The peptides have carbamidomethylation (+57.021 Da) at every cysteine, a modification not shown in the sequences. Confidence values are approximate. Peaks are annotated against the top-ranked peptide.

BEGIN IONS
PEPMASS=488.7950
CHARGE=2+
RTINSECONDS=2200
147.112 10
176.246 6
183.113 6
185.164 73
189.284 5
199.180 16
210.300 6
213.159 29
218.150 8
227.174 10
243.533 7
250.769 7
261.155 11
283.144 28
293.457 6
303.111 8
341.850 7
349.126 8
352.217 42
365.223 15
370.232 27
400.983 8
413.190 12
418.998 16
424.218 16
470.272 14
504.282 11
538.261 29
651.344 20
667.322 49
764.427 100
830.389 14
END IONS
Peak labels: y(1) +K 147.112; y(2) +N 261.155; y(3) +Y 424.218; y(4) +N 538.261; y(5) +L 651.344; y(6) +L 764.427; b(2) +LV 213.159; a(2) 185.164; int(LL-CO) 199.180; int(LL) 227.174; int(LLNY) 504.282
Candidate: LVLLNYNK - confident, 99%
Modifications: none
Mass error: +0.1 ppm
Measured neutral mass: 975.575 Da
Residues whose order the peaks leave open: L1-V2

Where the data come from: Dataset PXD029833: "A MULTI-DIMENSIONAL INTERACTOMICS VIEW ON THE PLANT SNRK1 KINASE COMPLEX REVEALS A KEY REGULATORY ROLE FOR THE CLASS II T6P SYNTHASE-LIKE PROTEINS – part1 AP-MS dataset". The sample was prepared from Arabidopsis thaliana. GSrhino tag affinity purification on IgG magnetic beads from total protein extracts (some with DSP cross-linking or digitonin, or TAP), on-bead or in-solution Trypsin/Lys-C digestion, label-free LC-MS/MS on LTQ Orbitrap Velos or Q Exactive. Proteins were proteolysed with trypsin.